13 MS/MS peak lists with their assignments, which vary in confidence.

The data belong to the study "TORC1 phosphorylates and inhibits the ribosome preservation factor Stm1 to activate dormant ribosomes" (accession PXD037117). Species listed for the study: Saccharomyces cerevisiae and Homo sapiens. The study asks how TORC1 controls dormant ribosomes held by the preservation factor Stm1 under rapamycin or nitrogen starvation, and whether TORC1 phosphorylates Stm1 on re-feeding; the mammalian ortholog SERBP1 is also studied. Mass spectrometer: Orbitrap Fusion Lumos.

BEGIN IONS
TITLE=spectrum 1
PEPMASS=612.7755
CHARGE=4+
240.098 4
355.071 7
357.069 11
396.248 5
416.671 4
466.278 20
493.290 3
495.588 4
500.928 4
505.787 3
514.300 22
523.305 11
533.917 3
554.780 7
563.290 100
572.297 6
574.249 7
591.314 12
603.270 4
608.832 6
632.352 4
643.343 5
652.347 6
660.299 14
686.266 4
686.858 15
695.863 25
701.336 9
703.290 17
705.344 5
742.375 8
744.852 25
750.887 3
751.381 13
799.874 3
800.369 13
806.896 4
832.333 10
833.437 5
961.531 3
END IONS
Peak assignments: -
Possible peptides: no peptide assigned

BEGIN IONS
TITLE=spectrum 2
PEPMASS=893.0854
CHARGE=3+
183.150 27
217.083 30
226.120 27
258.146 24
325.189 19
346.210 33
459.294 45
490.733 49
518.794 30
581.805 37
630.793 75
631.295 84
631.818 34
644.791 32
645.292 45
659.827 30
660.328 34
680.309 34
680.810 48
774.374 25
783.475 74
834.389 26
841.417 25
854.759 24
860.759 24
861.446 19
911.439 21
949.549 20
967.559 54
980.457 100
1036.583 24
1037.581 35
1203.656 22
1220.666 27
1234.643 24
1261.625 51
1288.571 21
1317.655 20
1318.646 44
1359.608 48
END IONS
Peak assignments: -
Possible peptides: no reliable match

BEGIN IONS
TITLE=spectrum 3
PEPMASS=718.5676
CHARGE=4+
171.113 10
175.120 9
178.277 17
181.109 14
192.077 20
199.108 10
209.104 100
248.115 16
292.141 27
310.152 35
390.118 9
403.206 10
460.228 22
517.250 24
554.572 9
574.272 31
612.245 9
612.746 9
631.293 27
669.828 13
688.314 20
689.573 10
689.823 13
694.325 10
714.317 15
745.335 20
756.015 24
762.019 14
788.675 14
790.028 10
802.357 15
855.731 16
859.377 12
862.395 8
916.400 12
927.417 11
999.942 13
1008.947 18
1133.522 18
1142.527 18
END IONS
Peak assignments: -
Possible peptides: not identified

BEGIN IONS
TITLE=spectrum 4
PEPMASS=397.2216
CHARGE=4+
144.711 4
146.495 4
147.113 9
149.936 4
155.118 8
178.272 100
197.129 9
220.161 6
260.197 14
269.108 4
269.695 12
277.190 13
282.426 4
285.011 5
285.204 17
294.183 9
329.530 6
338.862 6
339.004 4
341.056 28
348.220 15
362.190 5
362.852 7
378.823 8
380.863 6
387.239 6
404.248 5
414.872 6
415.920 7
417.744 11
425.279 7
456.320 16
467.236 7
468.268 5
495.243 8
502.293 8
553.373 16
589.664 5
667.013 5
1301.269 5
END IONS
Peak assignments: y1 (147.113), y2 (260.197), y4 (456.320), y5 (553.373), y5^2 (277.190), b2 (285.204), y7-H3PO4^2 (387.239), y9-H3PO4^2 (502.293), b7-H2O^2 (417.744), b8-H3PO4^2 (468.268), internal-PPV (294.183)
Possible peptides:
#1 RKSLVMHT(ph)PPVLK (good, 90%)
#2 RKS(ph)LVMHTPPVLK (speculative, 5%)
Bond coverage: 5 of 12

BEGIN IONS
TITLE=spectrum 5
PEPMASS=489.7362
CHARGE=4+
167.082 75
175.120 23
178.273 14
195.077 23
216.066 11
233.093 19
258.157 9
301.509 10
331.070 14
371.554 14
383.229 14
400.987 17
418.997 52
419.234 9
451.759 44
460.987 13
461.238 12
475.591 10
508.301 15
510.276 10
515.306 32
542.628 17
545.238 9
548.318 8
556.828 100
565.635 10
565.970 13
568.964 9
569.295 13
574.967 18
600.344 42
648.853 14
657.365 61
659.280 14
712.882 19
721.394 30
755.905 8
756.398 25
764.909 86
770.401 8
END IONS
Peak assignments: y1 (175.120), y4 (515.306), y4^2 (258.157), y6^2 (383.229), y7^2 (451.759), y7^3 (301.509), y8^2 (508.301), y9^2 (556.828), y9^3 (371.554), y10^2 (600.344), y11^2 (657.365), y12^2 (721.394), y13^2 (764.909), y13^3 (510.276), y14^3 (542.628), b2 (331.070), y9-NH3^2 (548.318), y11-NH3^2 (648.853), y12-NH3^2 (712.882), y13-H2O^2 (755.905), y13-NH3^2 (756.398), b2-H3PO4 (233.093), b5-H3PO4 (545.238), b6-H3PO4 (659.280)
Possible peptides:
#1 YS(ph)PSQNSPIHHIPSRR (good, 90%)
#2 YSPS(ph)QNSPIHHIPSRR (speculative, 5%)
Bond coverage: 11 of 15

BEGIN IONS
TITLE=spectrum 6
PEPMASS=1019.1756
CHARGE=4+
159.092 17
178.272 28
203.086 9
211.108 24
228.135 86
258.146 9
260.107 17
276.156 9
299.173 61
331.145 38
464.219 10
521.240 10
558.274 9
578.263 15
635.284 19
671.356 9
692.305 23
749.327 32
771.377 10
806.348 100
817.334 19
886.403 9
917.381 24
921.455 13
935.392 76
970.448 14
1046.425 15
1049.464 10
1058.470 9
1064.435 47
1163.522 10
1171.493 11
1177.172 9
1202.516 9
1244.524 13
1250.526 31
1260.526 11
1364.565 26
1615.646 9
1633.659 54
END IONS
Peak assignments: y2 (276.156), y4 (464.219), y5 (521.240), y6 (578.263), y7 (635.284), y8 (692.305), y9 (749.327), y10 (806.348), y11 (935.392), y12 (1064.435), y13 (1250.526), y14 (1364.565), y17 (1633.659), y17^2 (817.334), y23^2 (1202.516), b2 (228.135), b3 (299.173), b5 (558.274), b6 (671.356), y2-H2O (258.146), y11-H2O (917.381), y12-H2O (1046.425), y17-H2O (1615.646), b2-NH3 (211.108), internal-AM (203.086), internal-MQ (260.107), internal-QAM (331.145), immonium W (159.092)
Possible peptides:
#1 VQAMQISS(ph)EKEEDDNEKRQDPGDNWEEGGGGGGGMEK (tentative, 55%)
#2 VQAMQIS(ph)SEKEEDDNEKRQDPGDNWEEGGGGGGGMEK (tentative, 40%)

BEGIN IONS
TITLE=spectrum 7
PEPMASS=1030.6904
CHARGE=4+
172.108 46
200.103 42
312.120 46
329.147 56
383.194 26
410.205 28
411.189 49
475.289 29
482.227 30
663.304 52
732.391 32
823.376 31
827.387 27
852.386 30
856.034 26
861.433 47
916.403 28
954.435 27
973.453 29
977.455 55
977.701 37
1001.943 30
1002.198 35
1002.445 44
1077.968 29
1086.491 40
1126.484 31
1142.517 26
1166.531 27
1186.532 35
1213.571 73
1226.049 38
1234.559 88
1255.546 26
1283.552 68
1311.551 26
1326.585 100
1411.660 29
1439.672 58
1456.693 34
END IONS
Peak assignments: -
Possible peptides: not identified

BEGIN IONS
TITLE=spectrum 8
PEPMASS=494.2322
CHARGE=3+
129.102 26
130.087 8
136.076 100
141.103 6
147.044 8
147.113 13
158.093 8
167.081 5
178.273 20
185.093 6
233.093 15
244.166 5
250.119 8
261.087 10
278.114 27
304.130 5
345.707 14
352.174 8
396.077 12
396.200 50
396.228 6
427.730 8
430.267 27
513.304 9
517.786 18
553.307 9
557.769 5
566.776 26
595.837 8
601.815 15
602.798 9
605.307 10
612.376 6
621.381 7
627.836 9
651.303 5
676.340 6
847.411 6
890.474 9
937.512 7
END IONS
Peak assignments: y1 (147.113), y4 (430.267), y7 (847.411), y10^2 (566.776), b2 (278.114), y1-H2O (129.102), y1-NH3 (130.087), y5-H3PO4 (513.304), y6-H3PO4 (612.376), y9-H3PO4 (937.512), y10-H3PO4^2 (517.786), y10-H2O^2 (557.769), y11-H3PO4^2 (553.307), b2-NH3 (261.087), a2 (250.119), internal-PS-H2O (167.081), internal-PS (185.093), immonium Y (136.076)
Possible peptides:
#1 YNAPTSHVT(ph)PSVK (firm, 98%)
Bond coverage: 5 of 12

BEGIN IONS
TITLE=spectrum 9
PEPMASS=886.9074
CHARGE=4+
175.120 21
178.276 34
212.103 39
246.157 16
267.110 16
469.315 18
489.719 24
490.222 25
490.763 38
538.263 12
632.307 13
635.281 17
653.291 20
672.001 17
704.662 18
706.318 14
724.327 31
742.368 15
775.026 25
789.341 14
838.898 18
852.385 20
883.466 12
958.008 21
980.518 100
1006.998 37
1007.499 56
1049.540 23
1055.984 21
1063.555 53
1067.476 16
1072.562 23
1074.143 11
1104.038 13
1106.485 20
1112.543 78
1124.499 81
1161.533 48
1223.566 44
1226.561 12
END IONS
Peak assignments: -
Possible peptides: no peptide assigned

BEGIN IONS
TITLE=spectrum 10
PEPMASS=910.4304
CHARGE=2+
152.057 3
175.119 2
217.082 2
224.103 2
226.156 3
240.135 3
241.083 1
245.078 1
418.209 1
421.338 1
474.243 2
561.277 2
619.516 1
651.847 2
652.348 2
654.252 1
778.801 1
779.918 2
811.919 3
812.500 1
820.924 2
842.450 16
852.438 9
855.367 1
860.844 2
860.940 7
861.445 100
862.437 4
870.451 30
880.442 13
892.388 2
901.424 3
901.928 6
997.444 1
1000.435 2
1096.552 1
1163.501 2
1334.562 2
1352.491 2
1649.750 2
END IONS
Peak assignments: -
Possible peptides: no confident match

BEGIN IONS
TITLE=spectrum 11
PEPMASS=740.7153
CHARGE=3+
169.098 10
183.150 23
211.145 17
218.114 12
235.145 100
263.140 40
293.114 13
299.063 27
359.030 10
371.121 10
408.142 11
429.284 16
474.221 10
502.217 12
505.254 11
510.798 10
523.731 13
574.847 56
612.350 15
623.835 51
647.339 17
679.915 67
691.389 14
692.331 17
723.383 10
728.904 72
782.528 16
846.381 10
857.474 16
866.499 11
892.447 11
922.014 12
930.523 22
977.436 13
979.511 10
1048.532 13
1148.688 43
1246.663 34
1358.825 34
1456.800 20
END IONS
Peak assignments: -
Possible peptides: not identified

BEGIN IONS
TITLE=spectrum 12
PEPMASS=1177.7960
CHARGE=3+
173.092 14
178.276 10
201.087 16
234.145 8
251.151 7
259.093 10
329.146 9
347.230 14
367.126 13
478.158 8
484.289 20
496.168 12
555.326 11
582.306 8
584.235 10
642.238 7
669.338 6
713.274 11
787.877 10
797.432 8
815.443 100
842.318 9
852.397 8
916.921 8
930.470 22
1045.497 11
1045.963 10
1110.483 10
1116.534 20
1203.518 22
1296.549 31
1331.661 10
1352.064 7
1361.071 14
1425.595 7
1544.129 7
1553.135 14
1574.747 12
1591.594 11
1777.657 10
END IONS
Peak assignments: y2 (234.145), y3 (347.230), y4 (484.289), y5 (555.326), y7 (815.443), y8 (930.470), y9 (1045.497), y10 (1116.534), y12 (1331.661), y15 (1574.747), y15^2 (787.877), y16^2 (852.397), y17^2 (916.921), y19^2 (1045.963), y20^2 (1110.483), y22^2 (1203.518), y24^2 (1296.549), y25^2 (1361.071), y26^2 (1425.595), b2 (201.087), b3 (329.146), y7-H2O (797.432), y25-H2O^2 (1352.064), y29-H3PO4^2 (1553.135), b6-H3PO4 (584.235), b7-H3PO4 (713.274), b8-H3PO4 (842.318), a2 (173.092), internal-HL (251.151), internal-EE (259.093), internal-PYAHL (582.306), internal-PYAHLS (669.338)
Possible peptides:
#1 AEQGS(ph)EEEGEGEEEEEEGGESKADDPYAHLSK (firm, 99%)
Bond coverage: 20 of 31

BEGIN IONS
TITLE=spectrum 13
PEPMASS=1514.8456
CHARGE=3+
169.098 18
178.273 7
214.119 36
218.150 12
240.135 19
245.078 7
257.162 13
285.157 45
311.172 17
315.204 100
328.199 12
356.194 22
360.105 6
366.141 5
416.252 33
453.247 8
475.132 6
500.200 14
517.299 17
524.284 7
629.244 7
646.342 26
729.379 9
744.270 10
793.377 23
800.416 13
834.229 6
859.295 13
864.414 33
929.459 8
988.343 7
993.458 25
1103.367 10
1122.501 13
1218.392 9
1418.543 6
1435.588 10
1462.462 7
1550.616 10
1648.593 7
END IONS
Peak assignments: -
Possible peptides: unknown